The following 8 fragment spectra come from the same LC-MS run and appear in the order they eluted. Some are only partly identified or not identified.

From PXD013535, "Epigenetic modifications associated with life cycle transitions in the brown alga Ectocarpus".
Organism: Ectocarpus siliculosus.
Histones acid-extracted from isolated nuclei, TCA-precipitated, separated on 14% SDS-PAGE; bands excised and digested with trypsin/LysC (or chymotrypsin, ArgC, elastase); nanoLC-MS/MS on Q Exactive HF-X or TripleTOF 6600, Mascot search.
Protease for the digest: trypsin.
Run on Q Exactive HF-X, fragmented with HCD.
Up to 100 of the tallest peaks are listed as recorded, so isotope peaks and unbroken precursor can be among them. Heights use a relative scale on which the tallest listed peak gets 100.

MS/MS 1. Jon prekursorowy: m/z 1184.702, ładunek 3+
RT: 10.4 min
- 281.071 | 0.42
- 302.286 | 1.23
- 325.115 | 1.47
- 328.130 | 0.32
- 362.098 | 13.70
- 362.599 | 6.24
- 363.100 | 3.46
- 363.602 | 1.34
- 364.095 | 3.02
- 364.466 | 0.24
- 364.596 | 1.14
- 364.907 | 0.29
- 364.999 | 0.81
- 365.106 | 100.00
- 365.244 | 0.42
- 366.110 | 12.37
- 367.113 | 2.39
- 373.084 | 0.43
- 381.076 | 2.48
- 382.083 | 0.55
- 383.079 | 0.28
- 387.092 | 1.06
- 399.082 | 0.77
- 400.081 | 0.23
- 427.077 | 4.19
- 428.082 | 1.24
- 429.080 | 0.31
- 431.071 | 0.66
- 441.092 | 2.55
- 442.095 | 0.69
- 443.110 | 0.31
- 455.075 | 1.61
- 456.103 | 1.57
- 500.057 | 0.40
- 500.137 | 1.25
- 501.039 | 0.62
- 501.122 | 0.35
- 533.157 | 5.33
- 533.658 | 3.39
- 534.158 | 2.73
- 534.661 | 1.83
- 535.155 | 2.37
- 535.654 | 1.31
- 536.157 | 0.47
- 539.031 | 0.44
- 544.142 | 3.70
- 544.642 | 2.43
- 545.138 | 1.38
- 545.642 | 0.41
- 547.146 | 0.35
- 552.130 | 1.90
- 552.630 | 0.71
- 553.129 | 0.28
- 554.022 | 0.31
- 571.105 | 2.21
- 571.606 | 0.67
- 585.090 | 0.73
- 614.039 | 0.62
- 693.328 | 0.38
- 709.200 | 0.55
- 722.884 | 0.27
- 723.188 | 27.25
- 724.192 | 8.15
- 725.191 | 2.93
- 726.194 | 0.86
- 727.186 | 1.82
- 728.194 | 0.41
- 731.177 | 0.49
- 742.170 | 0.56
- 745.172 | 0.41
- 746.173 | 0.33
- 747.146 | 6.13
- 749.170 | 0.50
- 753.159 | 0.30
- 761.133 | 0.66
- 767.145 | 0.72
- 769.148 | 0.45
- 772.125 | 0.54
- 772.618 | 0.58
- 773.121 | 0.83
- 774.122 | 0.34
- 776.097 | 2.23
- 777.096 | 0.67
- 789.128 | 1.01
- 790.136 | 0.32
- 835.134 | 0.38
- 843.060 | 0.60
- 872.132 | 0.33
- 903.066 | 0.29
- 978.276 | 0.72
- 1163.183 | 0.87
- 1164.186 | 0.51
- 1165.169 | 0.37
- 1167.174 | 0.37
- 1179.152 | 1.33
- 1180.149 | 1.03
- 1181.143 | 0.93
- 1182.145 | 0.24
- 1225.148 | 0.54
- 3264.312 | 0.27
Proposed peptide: unassigned

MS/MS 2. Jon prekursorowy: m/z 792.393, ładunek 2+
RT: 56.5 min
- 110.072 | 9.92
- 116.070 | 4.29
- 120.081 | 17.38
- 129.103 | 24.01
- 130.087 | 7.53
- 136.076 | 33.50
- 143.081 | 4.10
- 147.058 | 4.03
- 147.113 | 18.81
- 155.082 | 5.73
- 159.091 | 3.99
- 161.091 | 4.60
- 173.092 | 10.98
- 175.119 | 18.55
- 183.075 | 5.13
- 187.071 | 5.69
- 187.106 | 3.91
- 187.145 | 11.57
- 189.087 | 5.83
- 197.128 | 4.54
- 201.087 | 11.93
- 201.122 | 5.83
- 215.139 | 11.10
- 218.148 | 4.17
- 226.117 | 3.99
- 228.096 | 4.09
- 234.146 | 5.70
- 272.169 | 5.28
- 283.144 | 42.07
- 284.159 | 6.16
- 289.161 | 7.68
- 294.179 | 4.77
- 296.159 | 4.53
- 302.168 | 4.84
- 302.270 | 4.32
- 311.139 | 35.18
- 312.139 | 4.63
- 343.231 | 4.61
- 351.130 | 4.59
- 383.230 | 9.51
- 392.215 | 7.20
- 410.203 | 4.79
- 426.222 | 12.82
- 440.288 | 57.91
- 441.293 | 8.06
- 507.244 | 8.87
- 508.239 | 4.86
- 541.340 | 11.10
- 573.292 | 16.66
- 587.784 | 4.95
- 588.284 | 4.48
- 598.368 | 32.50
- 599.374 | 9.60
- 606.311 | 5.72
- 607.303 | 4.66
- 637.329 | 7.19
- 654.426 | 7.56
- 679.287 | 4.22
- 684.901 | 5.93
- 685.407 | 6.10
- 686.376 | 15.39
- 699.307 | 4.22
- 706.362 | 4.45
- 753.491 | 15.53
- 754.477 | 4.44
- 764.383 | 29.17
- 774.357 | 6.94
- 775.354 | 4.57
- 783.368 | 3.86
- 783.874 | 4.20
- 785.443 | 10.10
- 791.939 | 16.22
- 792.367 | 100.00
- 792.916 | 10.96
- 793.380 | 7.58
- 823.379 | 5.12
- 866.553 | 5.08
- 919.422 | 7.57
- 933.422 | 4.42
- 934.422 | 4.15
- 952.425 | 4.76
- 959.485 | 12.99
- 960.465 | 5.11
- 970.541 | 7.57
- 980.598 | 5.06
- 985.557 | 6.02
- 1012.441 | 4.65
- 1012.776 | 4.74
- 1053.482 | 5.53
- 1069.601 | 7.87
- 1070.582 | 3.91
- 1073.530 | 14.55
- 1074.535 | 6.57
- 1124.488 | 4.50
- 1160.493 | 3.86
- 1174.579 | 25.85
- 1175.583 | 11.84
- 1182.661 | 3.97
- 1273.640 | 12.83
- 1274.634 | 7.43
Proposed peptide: unknown

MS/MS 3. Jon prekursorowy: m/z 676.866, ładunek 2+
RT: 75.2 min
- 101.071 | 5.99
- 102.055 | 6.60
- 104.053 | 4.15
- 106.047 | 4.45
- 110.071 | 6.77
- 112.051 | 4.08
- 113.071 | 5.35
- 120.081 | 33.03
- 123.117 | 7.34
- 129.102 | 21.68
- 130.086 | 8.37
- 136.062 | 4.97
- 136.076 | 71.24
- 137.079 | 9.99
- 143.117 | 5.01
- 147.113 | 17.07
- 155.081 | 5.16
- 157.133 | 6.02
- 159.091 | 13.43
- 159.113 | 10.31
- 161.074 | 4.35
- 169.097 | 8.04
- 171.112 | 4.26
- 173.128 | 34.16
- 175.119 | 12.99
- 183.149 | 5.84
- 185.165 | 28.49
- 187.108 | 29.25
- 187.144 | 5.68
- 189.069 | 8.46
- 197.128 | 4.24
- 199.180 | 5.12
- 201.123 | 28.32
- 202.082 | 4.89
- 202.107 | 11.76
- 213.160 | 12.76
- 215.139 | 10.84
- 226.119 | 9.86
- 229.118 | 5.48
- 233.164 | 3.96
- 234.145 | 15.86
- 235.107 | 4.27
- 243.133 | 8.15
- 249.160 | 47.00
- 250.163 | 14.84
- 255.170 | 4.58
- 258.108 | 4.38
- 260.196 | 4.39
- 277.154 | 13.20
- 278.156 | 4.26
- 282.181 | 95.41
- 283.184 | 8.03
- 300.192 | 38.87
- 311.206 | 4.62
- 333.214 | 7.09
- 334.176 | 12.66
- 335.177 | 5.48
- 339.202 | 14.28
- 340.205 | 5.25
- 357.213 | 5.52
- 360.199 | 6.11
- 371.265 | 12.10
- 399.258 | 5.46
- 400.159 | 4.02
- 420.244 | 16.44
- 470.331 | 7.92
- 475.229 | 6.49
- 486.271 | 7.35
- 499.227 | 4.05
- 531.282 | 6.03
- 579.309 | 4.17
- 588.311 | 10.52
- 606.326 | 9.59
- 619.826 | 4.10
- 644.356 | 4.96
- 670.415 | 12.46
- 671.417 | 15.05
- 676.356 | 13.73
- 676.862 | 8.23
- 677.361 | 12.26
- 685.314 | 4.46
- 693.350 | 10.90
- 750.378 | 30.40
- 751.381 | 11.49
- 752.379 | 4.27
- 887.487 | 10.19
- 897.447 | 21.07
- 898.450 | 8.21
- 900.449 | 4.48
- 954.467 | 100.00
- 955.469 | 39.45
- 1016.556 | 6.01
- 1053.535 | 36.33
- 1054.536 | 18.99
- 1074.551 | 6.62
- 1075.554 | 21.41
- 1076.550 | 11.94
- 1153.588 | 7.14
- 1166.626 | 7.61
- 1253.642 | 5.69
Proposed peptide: unassigned

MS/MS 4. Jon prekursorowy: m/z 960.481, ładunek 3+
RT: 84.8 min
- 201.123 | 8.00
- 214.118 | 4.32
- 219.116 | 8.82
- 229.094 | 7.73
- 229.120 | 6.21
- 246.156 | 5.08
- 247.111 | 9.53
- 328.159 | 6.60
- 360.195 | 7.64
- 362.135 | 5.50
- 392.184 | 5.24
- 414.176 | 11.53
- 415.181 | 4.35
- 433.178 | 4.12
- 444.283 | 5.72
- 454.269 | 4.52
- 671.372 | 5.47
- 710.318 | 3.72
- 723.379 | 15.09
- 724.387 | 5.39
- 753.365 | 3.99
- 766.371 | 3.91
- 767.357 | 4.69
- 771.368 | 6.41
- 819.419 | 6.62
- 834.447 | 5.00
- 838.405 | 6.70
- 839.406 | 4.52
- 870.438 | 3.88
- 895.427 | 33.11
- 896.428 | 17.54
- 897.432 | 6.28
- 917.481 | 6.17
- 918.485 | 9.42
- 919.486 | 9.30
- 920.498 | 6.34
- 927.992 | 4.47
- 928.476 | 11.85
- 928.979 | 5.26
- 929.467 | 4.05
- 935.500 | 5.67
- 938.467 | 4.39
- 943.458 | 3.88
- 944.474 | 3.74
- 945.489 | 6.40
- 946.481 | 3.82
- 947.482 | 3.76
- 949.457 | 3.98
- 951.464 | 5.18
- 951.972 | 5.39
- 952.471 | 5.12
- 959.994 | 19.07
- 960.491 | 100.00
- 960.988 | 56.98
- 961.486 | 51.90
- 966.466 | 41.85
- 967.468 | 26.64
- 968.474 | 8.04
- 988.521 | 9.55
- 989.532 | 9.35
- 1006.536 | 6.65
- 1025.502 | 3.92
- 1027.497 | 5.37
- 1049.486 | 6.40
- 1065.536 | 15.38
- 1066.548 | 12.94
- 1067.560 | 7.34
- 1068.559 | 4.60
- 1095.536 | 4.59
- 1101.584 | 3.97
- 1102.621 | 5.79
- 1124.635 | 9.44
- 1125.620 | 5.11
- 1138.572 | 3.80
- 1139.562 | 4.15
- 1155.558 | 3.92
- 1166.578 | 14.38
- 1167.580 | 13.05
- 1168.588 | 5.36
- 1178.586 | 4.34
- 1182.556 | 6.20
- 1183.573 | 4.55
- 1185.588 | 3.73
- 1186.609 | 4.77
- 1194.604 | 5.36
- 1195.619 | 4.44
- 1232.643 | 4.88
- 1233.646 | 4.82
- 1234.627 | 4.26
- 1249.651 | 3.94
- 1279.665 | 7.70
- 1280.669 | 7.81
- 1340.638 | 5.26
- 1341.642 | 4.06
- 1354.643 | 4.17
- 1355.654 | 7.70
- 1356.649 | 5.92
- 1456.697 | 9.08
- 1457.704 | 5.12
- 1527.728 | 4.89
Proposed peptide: no peptide assigned

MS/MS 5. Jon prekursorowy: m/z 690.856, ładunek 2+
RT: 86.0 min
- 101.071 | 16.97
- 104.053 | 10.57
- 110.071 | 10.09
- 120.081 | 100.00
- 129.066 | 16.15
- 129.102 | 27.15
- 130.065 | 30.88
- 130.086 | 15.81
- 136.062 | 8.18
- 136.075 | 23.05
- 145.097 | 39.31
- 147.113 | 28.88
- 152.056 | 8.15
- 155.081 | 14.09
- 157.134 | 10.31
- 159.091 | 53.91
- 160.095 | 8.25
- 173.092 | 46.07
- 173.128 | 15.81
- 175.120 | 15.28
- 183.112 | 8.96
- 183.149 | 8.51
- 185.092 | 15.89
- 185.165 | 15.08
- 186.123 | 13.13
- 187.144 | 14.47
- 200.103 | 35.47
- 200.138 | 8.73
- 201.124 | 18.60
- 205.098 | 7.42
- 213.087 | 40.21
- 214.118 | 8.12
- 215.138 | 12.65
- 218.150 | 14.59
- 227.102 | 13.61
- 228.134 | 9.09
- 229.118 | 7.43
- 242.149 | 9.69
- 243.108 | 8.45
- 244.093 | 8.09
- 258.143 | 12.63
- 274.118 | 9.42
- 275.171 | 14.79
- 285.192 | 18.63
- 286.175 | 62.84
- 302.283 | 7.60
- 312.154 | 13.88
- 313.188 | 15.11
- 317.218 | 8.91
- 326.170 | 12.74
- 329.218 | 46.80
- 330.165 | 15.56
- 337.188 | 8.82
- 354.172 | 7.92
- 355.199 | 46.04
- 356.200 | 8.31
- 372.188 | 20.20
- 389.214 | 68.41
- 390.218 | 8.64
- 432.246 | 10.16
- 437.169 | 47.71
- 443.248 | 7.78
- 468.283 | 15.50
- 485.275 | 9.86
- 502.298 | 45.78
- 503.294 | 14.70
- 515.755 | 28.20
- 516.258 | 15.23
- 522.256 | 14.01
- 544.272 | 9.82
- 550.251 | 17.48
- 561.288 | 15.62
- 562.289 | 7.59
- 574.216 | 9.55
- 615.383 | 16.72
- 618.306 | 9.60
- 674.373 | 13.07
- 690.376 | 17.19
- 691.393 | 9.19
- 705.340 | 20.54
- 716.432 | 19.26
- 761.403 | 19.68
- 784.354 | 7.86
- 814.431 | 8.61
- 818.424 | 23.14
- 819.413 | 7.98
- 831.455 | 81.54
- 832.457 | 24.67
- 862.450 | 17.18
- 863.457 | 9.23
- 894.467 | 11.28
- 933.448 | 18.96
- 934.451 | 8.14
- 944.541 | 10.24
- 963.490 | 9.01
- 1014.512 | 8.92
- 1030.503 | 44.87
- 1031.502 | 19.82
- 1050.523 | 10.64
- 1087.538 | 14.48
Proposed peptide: unassigned
Some peaks fit a peptide that may have been co-isolated: AGALMTLSSWSTTSLEDVAK/3 at m/z 690.01, with 129.066 b2 | 147.113 y1 | 200.103 b3 | 218.150 y2 | 313.188 b4 | 317.218 y3 | 432.246 y4 | 561.288 y5 | 674.373 y6 | 761.403 y7 | 862.450 y8

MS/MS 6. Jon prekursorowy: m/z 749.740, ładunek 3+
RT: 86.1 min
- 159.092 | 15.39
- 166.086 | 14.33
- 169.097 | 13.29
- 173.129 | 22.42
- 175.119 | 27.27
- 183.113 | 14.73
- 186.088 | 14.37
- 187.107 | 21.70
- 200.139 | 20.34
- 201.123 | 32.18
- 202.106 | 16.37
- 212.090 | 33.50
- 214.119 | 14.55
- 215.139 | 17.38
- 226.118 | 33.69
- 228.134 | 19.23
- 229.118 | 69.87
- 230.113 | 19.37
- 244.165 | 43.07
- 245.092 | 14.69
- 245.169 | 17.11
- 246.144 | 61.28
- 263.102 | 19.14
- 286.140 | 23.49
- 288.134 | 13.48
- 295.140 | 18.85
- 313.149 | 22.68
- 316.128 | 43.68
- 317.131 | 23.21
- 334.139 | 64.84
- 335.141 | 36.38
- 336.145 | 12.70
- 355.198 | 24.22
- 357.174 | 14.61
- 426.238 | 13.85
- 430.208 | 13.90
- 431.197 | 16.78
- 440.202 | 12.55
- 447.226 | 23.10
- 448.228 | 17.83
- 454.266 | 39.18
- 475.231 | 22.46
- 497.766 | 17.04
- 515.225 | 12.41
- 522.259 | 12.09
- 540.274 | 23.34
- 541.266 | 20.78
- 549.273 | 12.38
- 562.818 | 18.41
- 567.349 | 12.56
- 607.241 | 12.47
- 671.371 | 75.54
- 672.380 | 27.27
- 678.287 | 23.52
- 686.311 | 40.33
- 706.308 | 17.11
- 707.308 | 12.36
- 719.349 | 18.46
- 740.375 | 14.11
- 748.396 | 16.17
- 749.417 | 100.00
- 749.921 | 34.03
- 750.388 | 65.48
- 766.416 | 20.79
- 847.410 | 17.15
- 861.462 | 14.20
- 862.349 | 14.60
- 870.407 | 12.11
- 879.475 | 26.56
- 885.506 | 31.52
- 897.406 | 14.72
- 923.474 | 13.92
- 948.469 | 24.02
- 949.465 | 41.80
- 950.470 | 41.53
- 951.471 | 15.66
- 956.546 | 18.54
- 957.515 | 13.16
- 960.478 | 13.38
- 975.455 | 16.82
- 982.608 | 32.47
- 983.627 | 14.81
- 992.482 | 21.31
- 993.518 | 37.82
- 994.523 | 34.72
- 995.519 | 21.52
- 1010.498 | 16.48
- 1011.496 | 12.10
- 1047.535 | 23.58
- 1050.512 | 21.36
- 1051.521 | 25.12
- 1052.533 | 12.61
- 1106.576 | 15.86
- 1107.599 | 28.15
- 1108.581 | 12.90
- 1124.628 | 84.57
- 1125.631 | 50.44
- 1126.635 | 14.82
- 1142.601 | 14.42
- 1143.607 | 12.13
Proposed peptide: AAANFGYTTLLPEKVPQSINI
Chance of being right: 0.90
Next best: n/a
Explained peaks: 246.144 y2 | 671.371 y6 | 1124.628 y10 | 562.818 y10^2+ | 214.119 b3 | 475.231 b5 | 897.406 b9 | 1010.498 b10 | 228.134 y2-H2O | 229.118 y2-NH3 | 1107.599 y10-NH3 | 515.225 b6-NH3 | 678.287 b7-NH3 | 992.482 b10-H2O | 295.140 int. PQS-H2O | 313.149 int. PQS | 355.198 int. PEK | 454.266 int. PEKV | 540.274 int. PQSIN | 672.380 y6 isotope | 1011.496 b10 isotope | 1125.631 y10 isotope | 1126.635 y10 2nd isotope

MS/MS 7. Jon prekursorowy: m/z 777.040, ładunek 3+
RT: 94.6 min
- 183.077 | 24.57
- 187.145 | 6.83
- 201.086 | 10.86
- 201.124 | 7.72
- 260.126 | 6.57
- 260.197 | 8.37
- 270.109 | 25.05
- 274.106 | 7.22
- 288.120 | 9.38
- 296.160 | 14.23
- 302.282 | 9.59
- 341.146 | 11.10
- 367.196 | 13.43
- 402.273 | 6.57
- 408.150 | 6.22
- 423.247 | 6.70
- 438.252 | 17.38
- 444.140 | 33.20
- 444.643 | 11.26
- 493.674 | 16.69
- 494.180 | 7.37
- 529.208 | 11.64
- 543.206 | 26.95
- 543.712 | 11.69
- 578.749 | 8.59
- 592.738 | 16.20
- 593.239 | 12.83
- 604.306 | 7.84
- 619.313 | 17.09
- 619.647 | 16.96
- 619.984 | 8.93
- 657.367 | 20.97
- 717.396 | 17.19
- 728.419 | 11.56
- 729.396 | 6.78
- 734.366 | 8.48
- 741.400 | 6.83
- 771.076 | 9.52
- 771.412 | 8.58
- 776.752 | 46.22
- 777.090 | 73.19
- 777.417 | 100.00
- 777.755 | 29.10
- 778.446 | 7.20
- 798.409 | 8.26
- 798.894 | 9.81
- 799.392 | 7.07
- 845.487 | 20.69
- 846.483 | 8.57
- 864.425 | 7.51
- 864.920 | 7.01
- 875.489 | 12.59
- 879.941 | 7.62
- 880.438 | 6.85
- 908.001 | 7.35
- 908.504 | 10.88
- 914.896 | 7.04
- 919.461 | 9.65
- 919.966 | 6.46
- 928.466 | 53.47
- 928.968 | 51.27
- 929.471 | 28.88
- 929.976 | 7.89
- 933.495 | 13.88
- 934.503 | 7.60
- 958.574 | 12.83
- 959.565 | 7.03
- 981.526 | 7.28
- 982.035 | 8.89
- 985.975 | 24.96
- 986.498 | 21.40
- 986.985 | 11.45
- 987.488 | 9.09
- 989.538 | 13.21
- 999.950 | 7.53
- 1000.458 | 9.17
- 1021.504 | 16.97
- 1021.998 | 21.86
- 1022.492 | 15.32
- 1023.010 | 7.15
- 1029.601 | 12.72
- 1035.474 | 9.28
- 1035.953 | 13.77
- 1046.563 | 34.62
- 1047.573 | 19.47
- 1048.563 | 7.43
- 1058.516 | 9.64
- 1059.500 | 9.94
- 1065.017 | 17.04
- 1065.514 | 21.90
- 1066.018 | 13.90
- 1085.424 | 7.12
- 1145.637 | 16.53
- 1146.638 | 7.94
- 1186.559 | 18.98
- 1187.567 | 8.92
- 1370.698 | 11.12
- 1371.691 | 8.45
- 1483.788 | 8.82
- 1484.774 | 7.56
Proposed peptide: not identified

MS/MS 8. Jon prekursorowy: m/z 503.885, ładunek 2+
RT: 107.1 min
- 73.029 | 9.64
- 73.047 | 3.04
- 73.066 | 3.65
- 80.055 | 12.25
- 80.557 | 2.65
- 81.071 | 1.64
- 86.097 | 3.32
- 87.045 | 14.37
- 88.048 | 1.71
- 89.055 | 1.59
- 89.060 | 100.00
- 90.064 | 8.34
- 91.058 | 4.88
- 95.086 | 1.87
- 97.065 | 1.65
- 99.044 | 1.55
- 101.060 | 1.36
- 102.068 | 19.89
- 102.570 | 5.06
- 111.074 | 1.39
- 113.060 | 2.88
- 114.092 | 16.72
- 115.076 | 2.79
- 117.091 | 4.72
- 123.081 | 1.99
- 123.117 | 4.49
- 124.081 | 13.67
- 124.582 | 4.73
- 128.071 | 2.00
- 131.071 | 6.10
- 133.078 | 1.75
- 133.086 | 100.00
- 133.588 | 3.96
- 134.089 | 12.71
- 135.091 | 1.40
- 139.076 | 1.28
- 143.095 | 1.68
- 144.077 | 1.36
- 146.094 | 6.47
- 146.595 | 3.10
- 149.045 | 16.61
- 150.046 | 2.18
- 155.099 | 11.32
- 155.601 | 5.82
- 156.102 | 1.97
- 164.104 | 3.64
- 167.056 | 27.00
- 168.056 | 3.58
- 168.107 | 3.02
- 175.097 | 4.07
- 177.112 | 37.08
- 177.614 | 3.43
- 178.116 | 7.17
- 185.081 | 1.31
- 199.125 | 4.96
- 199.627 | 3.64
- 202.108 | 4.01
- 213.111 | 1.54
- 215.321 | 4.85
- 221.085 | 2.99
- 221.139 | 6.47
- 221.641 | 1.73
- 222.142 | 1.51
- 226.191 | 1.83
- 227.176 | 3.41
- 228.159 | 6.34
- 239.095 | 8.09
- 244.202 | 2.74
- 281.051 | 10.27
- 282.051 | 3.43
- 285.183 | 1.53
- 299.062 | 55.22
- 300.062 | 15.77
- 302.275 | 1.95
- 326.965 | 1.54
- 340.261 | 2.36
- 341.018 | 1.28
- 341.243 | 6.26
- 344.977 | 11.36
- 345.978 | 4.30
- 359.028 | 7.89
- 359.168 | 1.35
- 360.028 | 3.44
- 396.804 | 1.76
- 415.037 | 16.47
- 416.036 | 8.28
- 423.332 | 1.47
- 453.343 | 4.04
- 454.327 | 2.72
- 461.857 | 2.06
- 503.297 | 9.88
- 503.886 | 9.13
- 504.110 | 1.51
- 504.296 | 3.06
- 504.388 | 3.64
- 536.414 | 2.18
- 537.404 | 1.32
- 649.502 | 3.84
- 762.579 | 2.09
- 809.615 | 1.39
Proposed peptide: no peptide assigned